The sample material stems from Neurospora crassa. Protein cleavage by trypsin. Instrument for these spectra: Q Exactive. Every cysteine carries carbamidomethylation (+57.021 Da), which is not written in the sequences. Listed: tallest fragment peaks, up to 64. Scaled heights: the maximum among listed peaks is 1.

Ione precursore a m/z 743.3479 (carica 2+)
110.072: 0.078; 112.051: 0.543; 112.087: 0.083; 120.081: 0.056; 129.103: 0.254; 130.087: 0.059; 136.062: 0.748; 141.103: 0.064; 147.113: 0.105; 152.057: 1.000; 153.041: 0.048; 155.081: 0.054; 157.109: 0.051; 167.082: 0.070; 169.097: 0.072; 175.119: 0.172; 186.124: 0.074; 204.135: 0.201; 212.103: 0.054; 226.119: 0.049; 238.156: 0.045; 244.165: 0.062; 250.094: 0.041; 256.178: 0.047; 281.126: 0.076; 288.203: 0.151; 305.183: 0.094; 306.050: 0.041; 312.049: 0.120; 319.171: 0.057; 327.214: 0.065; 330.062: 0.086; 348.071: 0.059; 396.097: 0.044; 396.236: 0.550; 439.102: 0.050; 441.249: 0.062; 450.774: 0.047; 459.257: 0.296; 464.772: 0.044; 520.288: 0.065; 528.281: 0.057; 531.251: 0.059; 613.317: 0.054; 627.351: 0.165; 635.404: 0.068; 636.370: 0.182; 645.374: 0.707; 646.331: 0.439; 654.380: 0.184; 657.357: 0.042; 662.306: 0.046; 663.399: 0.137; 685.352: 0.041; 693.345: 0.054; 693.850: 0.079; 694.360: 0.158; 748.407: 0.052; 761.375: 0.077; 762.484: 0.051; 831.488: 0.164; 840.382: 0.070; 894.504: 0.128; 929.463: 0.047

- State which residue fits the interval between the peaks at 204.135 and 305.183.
  That is a gap of 101.048, so it matches threonine (T) (residue mass 101.048).

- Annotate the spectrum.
  147.113 -> y1 | 204.135 -> y2 | 305.183 -> y3 | 459.257 -> y5 | 256.178 -> b2 | 327.214 -> b3 | 662.306 -> b6 | 761.375 -> b7 | 129.103 -> y1-H2O | 130.087 -> y1-NH3 | 186.124 -> y2-H2O | 441.249 -> y5-H2O | 528.281 -> y6-H3PO4 | 627.351 -> y7-H3PO4 | 894.504 -> y10-H3PO4 | 531.251 -> y11-H3PO4++ | 396.236 -> b4-H3PO4 | 663.399 -> b7-H3PO4 | 929.463 -> b9-H3PO4 | 694.360 -> prec-H3PO4++ | 112.087 -> imm R-NH3

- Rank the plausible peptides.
  RVAS[+79.9663]PAVVS[+79.9663]PGTGK, probability 99%

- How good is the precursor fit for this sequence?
  The calculated value is m/z 743.3468, and the resulting error is +1.5 ppm.

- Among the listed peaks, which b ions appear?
  b2, b3, b6 and b7.